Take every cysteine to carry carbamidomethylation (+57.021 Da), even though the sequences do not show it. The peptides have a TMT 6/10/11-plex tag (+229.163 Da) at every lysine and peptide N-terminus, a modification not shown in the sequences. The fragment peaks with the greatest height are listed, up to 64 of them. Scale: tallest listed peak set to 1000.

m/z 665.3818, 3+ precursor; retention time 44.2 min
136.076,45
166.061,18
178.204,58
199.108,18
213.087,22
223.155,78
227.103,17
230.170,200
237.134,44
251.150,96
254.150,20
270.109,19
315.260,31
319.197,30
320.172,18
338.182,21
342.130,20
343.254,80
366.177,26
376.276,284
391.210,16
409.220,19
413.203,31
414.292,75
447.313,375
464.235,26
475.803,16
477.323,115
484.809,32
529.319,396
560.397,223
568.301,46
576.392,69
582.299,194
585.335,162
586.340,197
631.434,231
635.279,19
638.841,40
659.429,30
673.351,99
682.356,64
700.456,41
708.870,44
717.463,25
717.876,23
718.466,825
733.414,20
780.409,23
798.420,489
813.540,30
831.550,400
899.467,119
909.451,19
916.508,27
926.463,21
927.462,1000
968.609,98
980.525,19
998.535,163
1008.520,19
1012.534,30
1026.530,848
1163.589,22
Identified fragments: {"376.276": "y1 +K", "447.313": "y2 +A", "560.397": "y3 +I", "631.434": "y4 +A", "718.466": "y5 +S", "831.550": "y6 +L", "968.609": "y7 +H", "484.809": "y7++", "733.414": "y12++", "343.254": "b1 +L", "414.292": "b2 +A", "529.319": "b3 +D", "586.340": "b4 +G", "798.420": "b6 +PD", "927.462": "b7 +E", "1026.530": "b8 +V", "1163.589": "b9 +H", "582.299": "b9++", "638.841": "b10++ +L", "682.356": "b11++ +S", "717.876": "b12++ +A", "700.456": "y5-H2O", "813.540": "y6-H2O", "475.803": "y7-H2O++", "780.409": "b6-H2O", "909.451": "b7-H2O", "1008.520": "b8-H2O", "673.351": "b11-H2O++", "708.870": "b12-H2O++", "315.260": "a1", "899.467": "a7", "998.535": "a8", "213.087": "internal PD", "223.155": "internal HL-CO", "237.134": "internal VH", "251.150": "internal HL", "270.109": "internal DGP", "320.172": "internal HLS-H2O", "338.182": "internal HLS", "342.130": "internal PDE", "366.177": "internal EVH", "409.220": "internal HLSA", "230.170": "intact tag"}
Call: LADGPDEVHLSAIAK
Match probability: 99%
Modifications: only the fixed ones | Formula: C83[13C]8H150N20[15N]2O27 | Monoisotopic mass: 1993.1250 Da | Share of listed intensity explained: 89% | Bond coverage: 13 of 14 | Protein match: Acyl-CoA dehydrogenase family member 11 (Acad11, Q80XL6) | Protein's organism: Mus musculus | Measured neutral mass: 1993.124 Da | Order not fixed by the main ion series: P5-D6

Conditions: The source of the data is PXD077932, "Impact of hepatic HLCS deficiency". Sample: Mus musculus. Conditions of this sample: run type: fraction series; material: liver; genotype: Hlcs floxed; time: 24 h fasted; tmt mix: eGFP-injected control and iCre-injected Hlcs liver knockout; fraction: 2. Proteolysis: trypsin. Spectra from Orbitrap Fusion Lumos, fragmentation method HCD.